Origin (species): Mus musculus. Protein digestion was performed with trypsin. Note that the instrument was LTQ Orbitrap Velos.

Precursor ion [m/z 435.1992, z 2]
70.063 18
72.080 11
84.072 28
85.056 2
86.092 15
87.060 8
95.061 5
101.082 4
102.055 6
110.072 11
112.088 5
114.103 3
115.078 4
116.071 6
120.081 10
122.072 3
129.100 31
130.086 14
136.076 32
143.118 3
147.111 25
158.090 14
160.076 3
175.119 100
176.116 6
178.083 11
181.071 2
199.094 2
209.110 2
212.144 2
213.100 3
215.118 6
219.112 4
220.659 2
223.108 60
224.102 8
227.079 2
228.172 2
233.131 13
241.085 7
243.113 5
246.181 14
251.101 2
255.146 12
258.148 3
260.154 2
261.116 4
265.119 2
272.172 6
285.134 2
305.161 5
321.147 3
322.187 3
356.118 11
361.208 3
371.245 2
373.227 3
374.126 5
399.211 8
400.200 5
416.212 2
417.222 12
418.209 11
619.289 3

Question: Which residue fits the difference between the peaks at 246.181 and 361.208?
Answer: Here the gap is 115.027, a match for aspartate (D) with its residue mass of 115.027.

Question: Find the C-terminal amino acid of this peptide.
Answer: The residue is lysine (K).

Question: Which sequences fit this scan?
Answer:
1. SYEEDVK (fairly high, 95%)

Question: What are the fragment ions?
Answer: {"147.111": "y1 +K", "246.181": "y2 +V", "361.208": "y3 +D", "619.289": "y5 +EE", "251.101": "b2 +SY", "129.100": "y1-H2O", "130.086": "y1-NH3", "223.108": "a2", "72.080": "V immonium", "102.055": "E immonium", "136.076": "Y immonium"}